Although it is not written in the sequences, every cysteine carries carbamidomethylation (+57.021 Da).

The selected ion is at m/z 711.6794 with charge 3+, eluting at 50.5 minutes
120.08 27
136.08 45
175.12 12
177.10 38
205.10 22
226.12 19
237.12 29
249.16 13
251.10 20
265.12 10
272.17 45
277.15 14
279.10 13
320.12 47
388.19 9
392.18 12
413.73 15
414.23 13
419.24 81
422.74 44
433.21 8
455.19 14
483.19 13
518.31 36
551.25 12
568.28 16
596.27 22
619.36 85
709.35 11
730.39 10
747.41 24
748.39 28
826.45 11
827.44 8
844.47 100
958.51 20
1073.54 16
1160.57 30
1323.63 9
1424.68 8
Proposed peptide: GFDYLLTYSDNPQTVFPR
Confidence: 0.99
Other candidates: n/a
Formula: C99H141N23O30 | Calculated mass: 2132.0215 Da | Mass error: -2.4 ppm | Share of listed intensity explained: 93% | Source protein: StAR-related lipid transfer protein 7, mitochondrial (STARD7, Q9NQZ5) | Position in protein: 283-300 | Organism: Homo sapiens | Precursor neutral mass: 2132.016 Da
Fragment ions: [(120.08, "immonium F"), (136.08, "immonium Y"), (175.12, "y1"), (177.10, "a2"), (205.10, "b2"), (226.12, "internal PQ"), (237.12, "internal TY-CO"), (249.16, "internal YL-CO"), (251.10, "internal YS"), (265.12, "internal TY"), (272.17, "y2"), (277.15, "internal YL"), (279.10, "internal DY"), (320.12, "b3"), (392.18, "internal DYL"), (413.73, "y7-H2O 2+"), (414.23, "y7-NH3 2+"), (419.24, "y3"), (422.74, "y7 2+"), (455.19, "a4"), (483.19, "b4"), (518.31, "y4"), (568.28, "a5"), (596.27, "b5"), (619.36, "y5"), (709.35, "b6"), (747.41, "y6"), (826.45, "y7-H2O"), (827.44, "y7-NH3"), (844.47, "y7"), (958.51, "y8"), (1073.54, "y9"), (1160.57, "y10"), (1323.63, "y11"), (1424.68, "y12")]

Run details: The analysed material came from Homo sapiens. Note that fragmentation was by HCD.